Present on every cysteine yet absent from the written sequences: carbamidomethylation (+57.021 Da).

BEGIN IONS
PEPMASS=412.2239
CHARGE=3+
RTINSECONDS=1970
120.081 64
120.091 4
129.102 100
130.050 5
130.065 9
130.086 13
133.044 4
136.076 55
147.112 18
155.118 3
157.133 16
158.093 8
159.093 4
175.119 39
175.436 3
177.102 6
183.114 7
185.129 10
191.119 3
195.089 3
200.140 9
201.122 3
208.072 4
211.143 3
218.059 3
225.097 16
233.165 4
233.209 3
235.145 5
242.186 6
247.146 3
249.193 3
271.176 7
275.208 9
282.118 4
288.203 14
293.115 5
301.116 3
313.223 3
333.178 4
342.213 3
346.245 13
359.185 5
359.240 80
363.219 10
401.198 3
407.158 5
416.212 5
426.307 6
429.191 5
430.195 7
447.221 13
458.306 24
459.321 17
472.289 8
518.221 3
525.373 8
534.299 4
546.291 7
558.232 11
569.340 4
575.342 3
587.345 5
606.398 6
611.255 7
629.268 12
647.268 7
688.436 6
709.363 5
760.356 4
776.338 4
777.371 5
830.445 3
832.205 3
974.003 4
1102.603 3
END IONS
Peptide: SHGFEAFLAKK [almost certain]
PTMs: none
Chemical formula: C58H87N15O15
Monoisotopic mass: 1233.6506 Da
Precursor mass error: -0.6 ppm
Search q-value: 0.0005
Order taken from the database: S1-H2
Peaks accounted for: 147.11 y1, 275.21 y2, 346.25 y3, 459.32 y4, 606.40 y5, 225.10 b2, 282.12 b3, 429.19 b4, 558.23 b5, 629.27 b6, 776.34 b7, 129.10 y1-H2O, 130.09 y1-NH3, 611.26 b6-H2O, 313.22 internal LAK, 120.08 imm(F)

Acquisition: Digestion was done with trypsin. Note that the instrument was Q Exactive HF.